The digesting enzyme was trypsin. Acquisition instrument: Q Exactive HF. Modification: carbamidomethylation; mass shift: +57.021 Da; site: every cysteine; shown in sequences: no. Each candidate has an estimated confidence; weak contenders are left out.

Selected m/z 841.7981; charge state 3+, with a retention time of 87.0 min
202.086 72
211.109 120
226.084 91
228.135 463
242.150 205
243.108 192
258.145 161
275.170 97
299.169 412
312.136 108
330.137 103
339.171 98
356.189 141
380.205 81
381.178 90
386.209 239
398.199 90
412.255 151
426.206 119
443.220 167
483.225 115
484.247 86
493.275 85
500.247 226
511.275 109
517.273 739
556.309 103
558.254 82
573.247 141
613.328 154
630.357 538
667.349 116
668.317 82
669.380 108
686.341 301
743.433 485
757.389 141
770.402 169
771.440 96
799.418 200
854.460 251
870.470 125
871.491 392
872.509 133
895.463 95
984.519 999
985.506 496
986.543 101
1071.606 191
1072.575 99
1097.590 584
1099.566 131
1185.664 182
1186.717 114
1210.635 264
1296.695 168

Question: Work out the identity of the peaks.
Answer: {"984.519": "b9", "517.273": "y4", "1097.590": "b10", "630.357": "y5", "743.433": "y6", "228.135": "b2", "299.169": "b3", "871.491": "y7", "854.460": "y7-NH3", "386.209": "y3-NH3", "500.247": "y4-NH3", "242.150": "int IQ", "243.108": "int QN", "1071.606": "y9", "1185.664": "y10", "770.402": "b7", "1296.695": "y11-NH3", "258.145": "y2-NH3", "613.328": "y5-NH3", "412.255": "b4", "211.109": "b2-NH3", "275.170": "y2", "484.247": "b9-NH3(2+)"}

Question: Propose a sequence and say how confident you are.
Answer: VQAIKDDVDIIQNSLQIINQQK (confidence 99%)

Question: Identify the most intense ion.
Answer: The annotation at m/z 984.519 is b9, which stands for the first 9 residues (VQAIKDDVD), charge 1+.

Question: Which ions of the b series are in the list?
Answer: b2, b3, b4, b7, b9 and b10.

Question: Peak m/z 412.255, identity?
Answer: The ion b4 gives the peak at m/z 412.255; it corresponds to the first 4 residues (VQAI), charge 1+.

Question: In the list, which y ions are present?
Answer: y2, y4, y5, y6, y7, y9 and y10.